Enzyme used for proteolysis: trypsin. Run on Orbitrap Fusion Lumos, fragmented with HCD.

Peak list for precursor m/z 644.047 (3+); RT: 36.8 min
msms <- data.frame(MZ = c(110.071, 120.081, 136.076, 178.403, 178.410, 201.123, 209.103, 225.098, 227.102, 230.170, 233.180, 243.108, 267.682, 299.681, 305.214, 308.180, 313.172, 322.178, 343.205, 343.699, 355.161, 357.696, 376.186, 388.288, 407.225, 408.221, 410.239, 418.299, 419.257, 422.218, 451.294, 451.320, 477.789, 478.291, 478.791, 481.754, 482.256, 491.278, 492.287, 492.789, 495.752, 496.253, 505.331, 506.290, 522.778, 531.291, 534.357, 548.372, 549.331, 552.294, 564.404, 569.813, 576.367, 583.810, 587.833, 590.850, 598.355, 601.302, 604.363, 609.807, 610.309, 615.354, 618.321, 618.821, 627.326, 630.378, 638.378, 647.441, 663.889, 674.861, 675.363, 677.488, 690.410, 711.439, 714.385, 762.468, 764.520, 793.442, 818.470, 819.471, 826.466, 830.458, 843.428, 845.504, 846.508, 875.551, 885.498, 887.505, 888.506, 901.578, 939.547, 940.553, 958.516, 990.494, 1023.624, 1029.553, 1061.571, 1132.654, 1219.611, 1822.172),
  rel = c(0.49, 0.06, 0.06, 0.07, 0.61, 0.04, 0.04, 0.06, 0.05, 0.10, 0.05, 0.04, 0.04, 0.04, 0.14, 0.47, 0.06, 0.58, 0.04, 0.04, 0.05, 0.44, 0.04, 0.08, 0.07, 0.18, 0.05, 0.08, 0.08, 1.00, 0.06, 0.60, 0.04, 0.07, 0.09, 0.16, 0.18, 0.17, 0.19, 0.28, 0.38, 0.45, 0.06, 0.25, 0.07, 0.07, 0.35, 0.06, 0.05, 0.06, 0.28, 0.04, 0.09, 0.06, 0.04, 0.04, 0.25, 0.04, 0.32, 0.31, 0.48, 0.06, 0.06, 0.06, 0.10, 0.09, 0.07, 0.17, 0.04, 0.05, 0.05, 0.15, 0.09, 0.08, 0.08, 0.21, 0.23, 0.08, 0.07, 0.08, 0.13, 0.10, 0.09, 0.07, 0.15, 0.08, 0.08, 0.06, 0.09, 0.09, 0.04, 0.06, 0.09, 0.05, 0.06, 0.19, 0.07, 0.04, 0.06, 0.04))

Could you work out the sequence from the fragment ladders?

Precursor (3+) at m/z 644.047: neutral mass 1929.119 Da.

Take water plus a proton (19.018) as the start and read the y series from the C-terminus:
y1 451.320: +432.302 = K(+304.21)
y2 564.404: +113.084 = L/I
y3 677.488: +113.084 = L/I
y4 764.520: +87.032 = S
y5 901.578: +137.058 = H
Step from the last y ion to MH+: 1028.55 = residues left unassigned

Reading the b ions from the N-terminus, with a proton (1.007) as the start:
b(n) 491.278: +490.271 = a gap that may be W, or A + D, or E + G, after taking off the terminal +304.21 (this step gives no order)
b(n) 604.363: +113.085 = L/I
b(n) 830.458: +226.095 = a gap that may be E + P (this step gives no order)
b(n) 958.516: +128.058 = Q
b(n) 1029.553: +71.037 = A

What the steps support is [490.271 Da]L[226.095 Da]QAHSLLK[+304.2071]; they leave the rest open. L is written for L/I.

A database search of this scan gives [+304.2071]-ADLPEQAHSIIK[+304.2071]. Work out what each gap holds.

- [+304.2071]-AD: calculated 490.271, observed 490.271
- PE: calculated 226.095, observed 226.095
The peptide's calculated mass is 1929.118 Da.

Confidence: 99%
Interpreted peaks:
110.07: Imm-H
305.21: cleaved tag
355.16: PEQ internal
451.29: y5^2
451.32: y1
491.28: b2
564.40: y2
576.37: a3
583.81: b8^2
604.36: b3
618.32: b9-H2O^2
618.82: b9-H2O^2+i
627.33: b9^2
663.89: y9^2
674.86: b10-H2O^2
675.36: b10-H2O^2+i
677.49: y3
764.52: y4
830.46: b5
901.58: y5
958.52: b6
1029.55: b7